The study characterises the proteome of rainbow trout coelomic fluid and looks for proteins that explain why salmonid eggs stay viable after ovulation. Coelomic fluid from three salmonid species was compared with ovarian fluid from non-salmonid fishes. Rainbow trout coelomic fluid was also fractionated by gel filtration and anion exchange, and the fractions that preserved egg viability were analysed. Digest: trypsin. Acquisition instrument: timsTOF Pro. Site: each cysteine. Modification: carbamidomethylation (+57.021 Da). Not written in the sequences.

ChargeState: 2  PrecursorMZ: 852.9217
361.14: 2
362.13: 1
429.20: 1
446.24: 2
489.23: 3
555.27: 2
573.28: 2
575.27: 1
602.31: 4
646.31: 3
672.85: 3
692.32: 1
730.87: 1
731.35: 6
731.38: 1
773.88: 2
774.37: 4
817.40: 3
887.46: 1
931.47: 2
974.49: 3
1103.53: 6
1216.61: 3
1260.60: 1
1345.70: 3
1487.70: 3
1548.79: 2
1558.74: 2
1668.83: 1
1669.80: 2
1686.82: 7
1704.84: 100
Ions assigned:
361.14 → b4
429.20 → y4-NH3
446.24 → y4
489.23 → b5
575.27 → y5
602.31 → b6
646.31 → y6
672.85 → y12++
731.35 → b7
773.88 → y14++
774.37 → y7
817.40 → y15++
887.46 → y8
931.47 → b9
974.49 → y9
1103.53 → y10
1216.61 → y11
1487.70 → b14
1558.74 → b15
1704.84 → prec
Possible identities:
  ASSDKLESIQAENNAK | 99%
PTMs: none
Precursor error: -2.2 ppm
Backbone bonds with an ion: 13 of 15
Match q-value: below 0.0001
From protein: Cerebellin 13 (cbln13, A0A6P6JM62)
Position in protein: 59-74